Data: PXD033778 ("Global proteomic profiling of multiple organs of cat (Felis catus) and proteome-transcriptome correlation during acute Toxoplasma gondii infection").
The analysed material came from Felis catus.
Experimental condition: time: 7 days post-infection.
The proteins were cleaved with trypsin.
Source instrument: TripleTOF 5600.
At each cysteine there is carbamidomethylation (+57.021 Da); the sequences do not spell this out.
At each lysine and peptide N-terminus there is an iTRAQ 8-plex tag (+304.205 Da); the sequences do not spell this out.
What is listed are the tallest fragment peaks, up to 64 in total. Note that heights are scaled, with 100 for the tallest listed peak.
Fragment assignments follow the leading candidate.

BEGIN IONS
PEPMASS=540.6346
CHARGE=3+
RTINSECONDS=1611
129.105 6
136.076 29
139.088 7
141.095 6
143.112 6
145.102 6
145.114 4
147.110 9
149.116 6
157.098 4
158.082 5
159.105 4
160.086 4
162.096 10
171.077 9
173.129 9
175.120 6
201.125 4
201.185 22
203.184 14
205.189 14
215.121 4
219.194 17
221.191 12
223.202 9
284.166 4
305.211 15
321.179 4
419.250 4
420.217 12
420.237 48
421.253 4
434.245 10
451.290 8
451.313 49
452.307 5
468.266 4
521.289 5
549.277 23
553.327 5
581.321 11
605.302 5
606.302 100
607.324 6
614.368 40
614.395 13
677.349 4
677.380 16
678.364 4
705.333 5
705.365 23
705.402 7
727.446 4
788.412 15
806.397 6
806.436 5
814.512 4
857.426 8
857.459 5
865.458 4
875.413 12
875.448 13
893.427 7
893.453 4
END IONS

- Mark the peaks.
  136.076: imm. Y, 305.211: cleaved tag, 420.237: b1+, 451.313: y1+, 521.289: a2+, 549.277: b2+, 606.302: b3+, 614.368: y2+, 705.365: b4+, 788.412: b5-H2O+, 814.512: y4+, 875.448: b6-H2O+, 893.453: b6+

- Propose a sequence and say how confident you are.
  DEGVTSLYK (high)

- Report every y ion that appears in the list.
  y1, y2 and y4.